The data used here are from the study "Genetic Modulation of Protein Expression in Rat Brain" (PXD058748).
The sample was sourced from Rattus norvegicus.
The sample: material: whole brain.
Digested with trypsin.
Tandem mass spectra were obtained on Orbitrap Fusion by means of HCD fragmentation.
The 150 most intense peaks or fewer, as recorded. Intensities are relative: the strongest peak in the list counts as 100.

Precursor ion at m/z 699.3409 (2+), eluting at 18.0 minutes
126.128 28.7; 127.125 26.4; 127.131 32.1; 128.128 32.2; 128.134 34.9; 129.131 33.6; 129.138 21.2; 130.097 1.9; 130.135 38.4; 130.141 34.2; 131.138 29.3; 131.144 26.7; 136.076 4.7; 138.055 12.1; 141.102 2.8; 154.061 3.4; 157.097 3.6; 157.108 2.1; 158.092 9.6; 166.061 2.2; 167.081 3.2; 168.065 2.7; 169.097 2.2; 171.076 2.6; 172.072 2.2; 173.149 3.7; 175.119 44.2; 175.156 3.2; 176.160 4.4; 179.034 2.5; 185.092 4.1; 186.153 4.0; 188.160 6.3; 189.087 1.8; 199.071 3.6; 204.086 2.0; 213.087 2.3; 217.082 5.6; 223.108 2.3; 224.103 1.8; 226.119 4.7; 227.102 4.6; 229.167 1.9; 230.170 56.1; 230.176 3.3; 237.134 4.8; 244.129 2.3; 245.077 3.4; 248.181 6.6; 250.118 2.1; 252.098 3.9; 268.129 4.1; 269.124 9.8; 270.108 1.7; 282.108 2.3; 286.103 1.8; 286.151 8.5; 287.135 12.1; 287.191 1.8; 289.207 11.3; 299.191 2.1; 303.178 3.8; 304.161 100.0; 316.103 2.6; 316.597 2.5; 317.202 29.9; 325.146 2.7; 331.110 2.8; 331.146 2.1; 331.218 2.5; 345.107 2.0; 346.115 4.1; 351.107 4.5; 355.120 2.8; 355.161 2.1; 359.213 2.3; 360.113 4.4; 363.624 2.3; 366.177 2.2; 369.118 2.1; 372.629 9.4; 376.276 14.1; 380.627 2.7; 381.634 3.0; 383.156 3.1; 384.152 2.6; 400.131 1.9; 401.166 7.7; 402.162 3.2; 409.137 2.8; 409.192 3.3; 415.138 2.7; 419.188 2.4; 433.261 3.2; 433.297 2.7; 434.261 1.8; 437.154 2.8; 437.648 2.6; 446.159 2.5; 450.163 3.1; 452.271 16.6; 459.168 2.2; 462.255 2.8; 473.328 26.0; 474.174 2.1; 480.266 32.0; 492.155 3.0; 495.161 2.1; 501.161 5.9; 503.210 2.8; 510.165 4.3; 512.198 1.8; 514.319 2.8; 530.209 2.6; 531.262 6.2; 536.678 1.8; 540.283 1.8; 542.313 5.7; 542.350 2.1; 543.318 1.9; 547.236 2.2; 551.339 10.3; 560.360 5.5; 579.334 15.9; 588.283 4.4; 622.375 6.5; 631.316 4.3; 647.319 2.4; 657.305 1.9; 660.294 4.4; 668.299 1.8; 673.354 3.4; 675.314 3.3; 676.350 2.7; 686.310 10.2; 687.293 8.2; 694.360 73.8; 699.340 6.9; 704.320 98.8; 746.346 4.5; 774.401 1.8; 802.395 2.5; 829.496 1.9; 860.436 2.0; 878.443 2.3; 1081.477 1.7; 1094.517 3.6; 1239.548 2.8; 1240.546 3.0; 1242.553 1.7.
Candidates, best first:
1. (+229.16)-SYVDPSTDER (confident)
Calculated monoisotopic mass: 1396.6673 Da
Intensity explained: 73%
Bonds covered: 8 of 9
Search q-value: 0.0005
Taxon: Rattus norvegicus
Observed mass: 1396.667 Da
Order not shown by the fragments: P5-S6
Ion assignments:
y1	175.119
y2	304.161
y3	419.188
y6	704.320
y9	1081.477
b1	317.202
b2	480.266
b3	579.334
b4	694.360
b6	878.443
b8	1094.517
y1-H2O	157.108
y1-NH3	158.092
y2-H2O	286.151
y2-NH3	287.135
y3-NH3	402.162
y4-NH3	503.210
y6-H2O	686.310
y6-NH3	687.293
b2-H2O	462.255
b4-H2O	676.350
b6-H2O	860.436
a1	289.207
a2	452.271
a3	551.339
precursor 2+	699.340
internal-PS-CO	157.097
internal-PS-H2O	167.081
internal-ST-H2O	171.076
internal-PS	185.092
internal-ST	189.087
internal-TD-H2O	199.071
internal-DP	213.087
internal-TD	217.082
internal-DE	245.077
internal-DPST	401.166
internal-PSTDE	530.209
imm. Y	136.076
tag ion	230.170
reporter ion	126.128
reporter ion	127.125
reporter ion	127.131
reporter ion	128.128
reporter ion	128.134
reporter ion	129.131
reporter ion	129.138
reporter ion	130.135
reporter ion	130.141
reporter ion	131.138
reporter ion	131.144